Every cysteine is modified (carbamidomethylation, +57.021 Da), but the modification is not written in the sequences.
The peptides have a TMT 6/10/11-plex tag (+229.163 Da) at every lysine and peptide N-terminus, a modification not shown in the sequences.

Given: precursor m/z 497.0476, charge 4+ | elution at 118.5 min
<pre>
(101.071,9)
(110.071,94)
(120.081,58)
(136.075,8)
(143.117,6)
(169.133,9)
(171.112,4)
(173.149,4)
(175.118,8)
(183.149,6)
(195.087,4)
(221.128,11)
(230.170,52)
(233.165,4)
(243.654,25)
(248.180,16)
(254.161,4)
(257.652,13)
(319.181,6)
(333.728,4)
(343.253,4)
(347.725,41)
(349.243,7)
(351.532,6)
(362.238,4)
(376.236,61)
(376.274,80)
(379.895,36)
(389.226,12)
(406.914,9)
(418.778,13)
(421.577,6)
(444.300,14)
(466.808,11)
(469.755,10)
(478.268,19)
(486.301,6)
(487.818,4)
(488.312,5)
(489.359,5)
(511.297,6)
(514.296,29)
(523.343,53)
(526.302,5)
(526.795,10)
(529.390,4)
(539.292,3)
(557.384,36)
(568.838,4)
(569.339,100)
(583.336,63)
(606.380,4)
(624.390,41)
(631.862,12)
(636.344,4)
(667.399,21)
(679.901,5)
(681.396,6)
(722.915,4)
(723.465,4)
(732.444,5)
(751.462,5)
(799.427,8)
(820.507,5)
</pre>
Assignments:
| m/z | ion |
|---|---|
| 376.274 | y(1)+ +K |
| 523.343 | y(2)+ +F |
| 624.390 | y(3)+ +T |
| 723.465 | y(4)+ +V |
| 820.507 | y(5)+ +P |
| 679.901 | y(10)++ |
| 514.296 | b(2)+ +FH |
| 257.652 | b(2)++ |
| 799.427 | b(5)+ +LGD |
| 478.268 | b(6)++ +R |
| 319.181 | b(6)+++ |
| 526.795 | b(7)++ +P |
| 351.532 | b(7)+++ |
| 583.336 | b(8)++ +I |
| 389.226 | b(8)+++ |
| 631.862 | b(9)++ +P |
| 421.577 | b(9)+++ |
| 681.396 | b(10)++ +V |
| 606.380 | y(3)-H2O+ |
| 469.755 | b(6)-NH3++ |
| 722.915 | b(11)-H2O++ |
| 349.243 | a(1)+ |
| 486.301 | a(2)+ |
| 143.117 | int LG-CO |
| 171.112 | int LG |
| 254.161 | int RP |
| 110.071 | immonium H |
| 120.081 | immonium F |
| 230.170 | cleaved tag |
Sequence: FHLGDRPIPVTFK (firm)
PTMs: only the fixed ones
Molecular formula: C89[13C]8H151N21[15N]2O21
Monoisotopic mass: 1984.1664 Da
Matched intensity: 55%
Bonds covered: 10 of 12
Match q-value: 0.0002
From protein: TraB domain-containing protein (Trabd, Q99JY4)
Taxon: Mus musculus
Order not shown by the fragments: F1-H2, G4-D5

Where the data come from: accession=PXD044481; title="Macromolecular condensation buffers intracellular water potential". Species: Mus musculus. Conditions of this sample: material: primary lung fibroblasts; tmt channels: control, hypoosmotic, hyperosmotic, low temperature, high temperature (duplicates) mixed in one run. Protease: trypsin. The fragmentation method was HCD, and the measurements were made on Q Exactive.